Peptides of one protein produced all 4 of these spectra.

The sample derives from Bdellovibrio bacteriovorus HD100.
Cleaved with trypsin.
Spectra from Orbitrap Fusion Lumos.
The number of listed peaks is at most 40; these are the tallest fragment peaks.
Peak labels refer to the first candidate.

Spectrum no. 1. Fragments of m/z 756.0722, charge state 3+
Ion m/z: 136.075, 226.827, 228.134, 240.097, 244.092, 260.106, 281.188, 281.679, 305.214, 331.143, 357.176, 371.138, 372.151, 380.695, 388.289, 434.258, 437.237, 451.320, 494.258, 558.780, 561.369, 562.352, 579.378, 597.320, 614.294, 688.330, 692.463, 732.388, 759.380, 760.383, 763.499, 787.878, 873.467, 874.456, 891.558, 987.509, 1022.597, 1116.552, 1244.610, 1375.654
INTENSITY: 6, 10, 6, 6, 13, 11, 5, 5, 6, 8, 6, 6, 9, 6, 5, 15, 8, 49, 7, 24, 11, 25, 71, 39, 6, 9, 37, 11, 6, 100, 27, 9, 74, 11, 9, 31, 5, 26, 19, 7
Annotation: 760.383: b3; 873.467: b4; 579.378: y2; 451.320: y1; 597.320: b2; 692.463: y3; 987.509: b5; 763.499: y4; 1116.552: b6; 562.352: y2-NH3; 1244.610: b7; 434.258: b1; 244.092: NE internal; 260.106: QM internal; 732.388: a3; 561.369: y2-H2O; 372.151: NEQ internal; 891.558: y5; 331.143: MQA internal; 1375.654: b8; 305.214: whole tag; 357.176: LNE internal; 228.134: LN internal; 136.075: Y immonium; 1022.597: y6; 281.679: y2-NH3^2
Top hit: (+304.21)-EYYLNEQMQAIQK(+304.21)
Confidence: firm
Other possibilities: none found

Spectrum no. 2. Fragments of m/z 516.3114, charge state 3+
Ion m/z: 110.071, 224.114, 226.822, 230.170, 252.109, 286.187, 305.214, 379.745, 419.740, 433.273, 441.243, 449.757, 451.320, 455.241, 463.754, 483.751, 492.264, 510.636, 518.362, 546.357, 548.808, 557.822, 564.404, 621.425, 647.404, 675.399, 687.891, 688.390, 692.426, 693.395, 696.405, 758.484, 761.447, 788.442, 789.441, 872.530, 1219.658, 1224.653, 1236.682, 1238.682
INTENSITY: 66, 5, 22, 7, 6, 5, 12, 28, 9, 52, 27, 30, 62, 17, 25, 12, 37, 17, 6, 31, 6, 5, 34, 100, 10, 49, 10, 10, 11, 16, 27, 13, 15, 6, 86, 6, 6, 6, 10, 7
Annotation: 621.425: y3; 789.441: b4; 110.071: H immonium; 451.320: y1; 433.273: b1; 675.399: b3; 492.264: b6^2; 564.404: y2; 546.357: b2; 379.745: y4^2; 463.754: b5^2; 455.241: b5-NH3^2; 510.636: p-NH3^3; 761.447: a4; 758.484: y4; 305.214: whole tag; 483.751: b6-NH3^2; 647.404: a3; 872.530: y5; 548.808: b7^2; 252.109: NH internal; 518.362: a2; 224.114: NH-CO internal
Top hit: (+304.21)-QLENHGLK(+304.21)
Confidence: firm
Other possibilities: none found

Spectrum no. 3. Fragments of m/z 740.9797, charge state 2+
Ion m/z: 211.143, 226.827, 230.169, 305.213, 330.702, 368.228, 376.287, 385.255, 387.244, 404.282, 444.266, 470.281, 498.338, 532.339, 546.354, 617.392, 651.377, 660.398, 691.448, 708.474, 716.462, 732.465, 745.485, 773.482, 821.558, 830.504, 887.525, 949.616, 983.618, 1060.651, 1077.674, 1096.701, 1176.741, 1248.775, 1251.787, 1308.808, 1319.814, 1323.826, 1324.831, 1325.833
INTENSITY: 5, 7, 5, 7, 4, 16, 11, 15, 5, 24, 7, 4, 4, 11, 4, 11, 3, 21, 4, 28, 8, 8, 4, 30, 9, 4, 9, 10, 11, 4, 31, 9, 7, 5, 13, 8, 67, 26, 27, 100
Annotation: 1077.674: y9; 773.482: b4; 708.474: y6; 404.282: b1; 660.398: b3; 368.228: y3-NH3; 385.255: y3; 983.618: b6; 532.339: b2; 376.287: a1; 949.616: y8; 1096.701: b7; 821.558: y7; 732.465: p-NH3^2; 305.213: whole tag; 211.143: LP internal; 1060.651: y9-NH3; 745.485: a4; 498.338: y4; 691.448: y6-NH3
Top hit: (+304.21)-VQQLPLLPLR
Confidence: firm
Other possibilities: none found

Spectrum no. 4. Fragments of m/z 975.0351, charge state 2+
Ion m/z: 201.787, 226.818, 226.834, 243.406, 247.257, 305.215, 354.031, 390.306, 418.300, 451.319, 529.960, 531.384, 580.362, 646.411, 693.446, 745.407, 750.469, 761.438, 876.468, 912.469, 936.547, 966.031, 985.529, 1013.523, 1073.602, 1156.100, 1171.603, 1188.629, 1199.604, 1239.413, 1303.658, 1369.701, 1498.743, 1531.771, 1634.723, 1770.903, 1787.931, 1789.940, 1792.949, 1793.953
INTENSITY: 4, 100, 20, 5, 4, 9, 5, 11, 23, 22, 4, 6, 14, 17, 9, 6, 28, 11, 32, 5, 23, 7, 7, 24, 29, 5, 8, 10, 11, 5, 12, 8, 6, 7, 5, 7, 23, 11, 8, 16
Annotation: 876.468: b5; 1073.602: y6; 750.469: y4; 1013.523: b6; 418.300: b1; 936.547: y5; 451.319: y1; 646.411: b3; 580.362: y2; 1303.658: y8; 761.438: b4; 1199.604: b7; 390.306: a1; 1188.629: y7; 693.446: y3; 305.215: whole tag; 1171.603: y7-NH3; 1369.701: b9; 1531.771: y10; 966.031: p-H2O^2; 985.529: a6; 531.384: b2; 1498.743: b10
Top hit: (+304.21)-ILDDDHWGLEK(+304.21)
Confidence: firm
Other possibilities: none found

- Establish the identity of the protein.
  Lon protease (lon, Q6MH16).

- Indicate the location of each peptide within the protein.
  VQQLPLLPLR (6-15), EYYLNEQMQAIQK (225-237), ILDDDHWGLEK (317-327), QLENHGLK (509-516).

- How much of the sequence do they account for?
  Of 831 residues, they cover 42 (5%).